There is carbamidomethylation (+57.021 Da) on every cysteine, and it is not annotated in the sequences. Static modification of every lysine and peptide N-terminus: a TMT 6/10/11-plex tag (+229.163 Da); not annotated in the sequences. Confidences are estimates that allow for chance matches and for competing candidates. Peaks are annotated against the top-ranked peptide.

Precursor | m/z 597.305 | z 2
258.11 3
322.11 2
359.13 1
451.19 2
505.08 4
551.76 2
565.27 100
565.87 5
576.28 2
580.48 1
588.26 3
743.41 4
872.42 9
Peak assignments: 322.11 [y2]; 451.19 [y3]; 359.13 [b1]; 743.41 [b5]; 872.42 [b6]; 588.26 [prec-H2O++]
Leading candidate: EAALEEM[+15.9949]R
Conf.: fairly confident
PTMs: oxidation on M7; Share of listed intensity explained: 15%; Bond coverage: 3 of 7; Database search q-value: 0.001; Protein's organism: Homo sapiens; Order not shown by the fragments: A2-E5, M7-R8

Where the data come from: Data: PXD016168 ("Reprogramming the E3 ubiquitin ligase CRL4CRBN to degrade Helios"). The sample was prepared from Homo sapiens. The enzyme used for digestion was trypsin. The instrument was Orbitrap Fusion Lumos, and the fragmentation method was CID. Fragment m/z values are accurate only to about 0.5.